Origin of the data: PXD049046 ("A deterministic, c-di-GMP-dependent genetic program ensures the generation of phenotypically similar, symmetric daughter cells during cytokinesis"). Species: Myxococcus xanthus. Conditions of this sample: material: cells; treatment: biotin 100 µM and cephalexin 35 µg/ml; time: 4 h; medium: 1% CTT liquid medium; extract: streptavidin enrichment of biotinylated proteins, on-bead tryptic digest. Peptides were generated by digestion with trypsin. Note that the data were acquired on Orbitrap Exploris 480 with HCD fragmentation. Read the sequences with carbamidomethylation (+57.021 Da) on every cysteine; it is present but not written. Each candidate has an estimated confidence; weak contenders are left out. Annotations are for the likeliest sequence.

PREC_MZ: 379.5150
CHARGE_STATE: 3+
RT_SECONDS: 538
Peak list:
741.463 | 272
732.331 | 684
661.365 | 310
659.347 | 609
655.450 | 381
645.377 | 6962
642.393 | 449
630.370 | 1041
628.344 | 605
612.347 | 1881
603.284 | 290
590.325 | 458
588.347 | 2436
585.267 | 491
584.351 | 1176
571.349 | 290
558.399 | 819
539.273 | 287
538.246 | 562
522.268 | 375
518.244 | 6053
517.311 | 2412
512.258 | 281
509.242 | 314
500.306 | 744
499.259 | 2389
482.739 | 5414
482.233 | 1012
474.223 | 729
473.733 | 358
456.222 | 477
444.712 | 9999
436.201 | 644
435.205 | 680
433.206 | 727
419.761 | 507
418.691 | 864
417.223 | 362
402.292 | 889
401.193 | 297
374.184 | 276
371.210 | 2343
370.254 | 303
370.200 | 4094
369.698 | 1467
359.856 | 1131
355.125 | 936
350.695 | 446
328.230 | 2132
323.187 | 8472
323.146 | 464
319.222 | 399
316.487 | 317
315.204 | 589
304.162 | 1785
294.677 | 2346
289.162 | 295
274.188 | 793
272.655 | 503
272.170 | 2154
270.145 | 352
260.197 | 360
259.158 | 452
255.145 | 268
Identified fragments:
y(2): 304.16
y(3): 433.21
y(5)^2: 323.15
y(6)^2: 401.19
y(7)^2: 444.71
y(8)^2: 518.24
y(7)-NH3^2: 436.20
y(8)-H2O^2: 509.24
internal-SRPD: 456.22
Likeliest peptide: TFSRPDEER - secure
Bonds covered: 6 of 8
Precursor neutral mass: 1135.523 Da
Residues the ladder does not order: P5-D6, E8-R9